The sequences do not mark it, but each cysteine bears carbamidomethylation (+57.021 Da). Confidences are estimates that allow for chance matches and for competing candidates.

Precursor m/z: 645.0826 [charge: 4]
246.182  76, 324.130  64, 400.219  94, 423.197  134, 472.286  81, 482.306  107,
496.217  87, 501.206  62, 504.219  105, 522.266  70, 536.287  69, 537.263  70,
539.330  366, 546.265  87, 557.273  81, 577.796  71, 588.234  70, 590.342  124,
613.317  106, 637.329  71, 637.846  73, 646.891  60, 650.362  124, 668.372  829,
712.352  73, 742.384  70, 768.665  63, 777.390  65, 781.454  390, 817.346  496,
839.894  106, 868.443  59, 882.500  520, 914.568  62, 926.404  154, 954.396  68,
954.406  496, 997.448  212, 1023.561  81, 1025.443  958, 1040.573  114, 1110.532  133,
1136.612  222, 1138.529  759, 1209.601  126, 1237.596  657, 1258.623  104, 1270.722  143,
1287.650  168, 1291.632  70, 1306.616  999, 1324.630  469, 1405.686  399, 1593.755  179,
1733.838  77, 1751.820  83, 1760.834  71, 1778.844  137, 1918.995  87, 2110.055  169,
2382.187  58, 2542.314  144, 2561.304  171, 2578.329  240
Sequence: FSSHESAAHAIVSVNGTTIEGHVVK
Match confidence: 99%
Competing matches: none close
Modifications: none | Monoisotopic mass: 2576.2983 Da | Mass error: +1.2 ppm | Bond coverage: 14 of 24 | Species: Mus musculus | Measured neutral mass: 2576.301 Da
Fragment matches: 246.182 y2 | 324.130 int(EGH) | 400.219 int(VSVN) | 423.197 int(EGHV) | 482.306 y4 | 504.219 b10-H2O^2 | 539.330 y5 | 650.362 y6-H2O | 668.372 y6 | 712.352 b14^2 | 781.454 y7 | 817.346 b8 | 839.894 b17-NH3^2 | 882.500 y8 | 954.406 b9 | 997.448 a10 | 1025.443 b10 | 1040.573 y10 | 1110.532 a11 | 1136.612 y11-H2O | 1138.529 b11 | 1209.601 a12 | 1237.596 b12 | 1306.616 b13-H2O | 1324.630 b13 | 1405.686 b14-H2O | 1778.844 b18-H2O

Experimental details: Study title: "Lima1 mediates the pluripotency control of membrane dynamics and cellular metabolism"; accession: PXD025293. The origin of the sample is Mus musculus. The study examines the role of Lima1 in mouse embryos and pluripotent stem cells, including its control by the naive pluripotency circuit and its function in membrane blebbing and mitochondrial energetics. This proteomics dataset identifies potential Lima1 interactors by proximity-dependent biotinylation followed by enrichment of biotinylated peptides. Sample details: treatment: proximity-dependent biotinylation of Lima1 interactors; extract: anti-biotin antibody enrichment of biotinylated peptides. Cleaved with trypsin. The peptides were measured on timsTOF Pro. The peak lists were processed by MaxQuant, which moves fragments of known charge to their 1+ m/z.